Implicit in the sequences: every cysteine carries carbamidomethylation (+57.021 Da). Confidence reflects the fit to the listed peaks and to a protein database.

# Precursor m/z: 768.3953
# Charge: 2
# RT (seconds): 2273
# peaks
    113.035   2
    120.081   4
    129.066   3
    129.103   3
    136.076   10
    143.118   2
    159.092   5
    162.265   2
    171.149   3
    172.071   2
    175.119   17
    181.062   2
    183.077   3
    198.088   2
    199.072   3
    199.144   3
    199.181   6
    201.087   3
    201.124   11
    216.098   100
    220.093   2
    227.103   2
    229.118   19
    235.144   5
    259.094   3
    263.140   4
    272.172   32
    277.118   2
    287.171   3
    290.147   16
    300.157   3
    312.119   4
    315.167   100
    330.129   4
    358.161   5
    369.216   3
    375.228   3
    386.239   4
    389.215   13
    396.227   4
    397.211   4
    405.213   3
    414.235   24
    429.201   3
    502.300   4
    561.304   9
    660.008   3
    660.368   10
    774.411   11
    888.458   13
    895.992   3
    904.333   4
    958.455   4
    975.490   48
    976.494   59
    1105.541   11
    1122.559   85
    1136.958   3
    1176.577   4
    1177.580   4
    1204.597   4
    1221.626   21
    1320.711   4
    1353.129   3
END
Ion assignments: immonium F at 120.08; internal VV-CO at 171.15; internal NG at 172.07; y1 at 175.12; b2-H2O at 198.09; b2-NH3 at 199.07; internal VV at 199.14; b2 at 216.10; a3 at 287.17; y2 at 290.15; b3 at 315.17; a4 at 386.24; y3 at 389.22; b4-H2O at 396.23; b4-NH3 at 397.21; b4 at 414.24; y4 at 502.30; b5 at 561.30; y6 at 660.37; y7 at 774.41; y8 at 888.46; y9-NH3 at 958.46; y9 at 975.49; y9 isotope at 976.49; y10 at 1122.56; y11-NH3 at 1204.60; y11 at 1221.63
Peptide candidates: {"TNVVFSNNGTLVDR": 0.99}
Modifications: none | Cleavages seen: 11 of 13 | Protein match: Biotinidase (BTD, P43251) | Protein positions: 196-209

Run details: Taxonomy: Homo sapiens. Ions fragmented via HCD.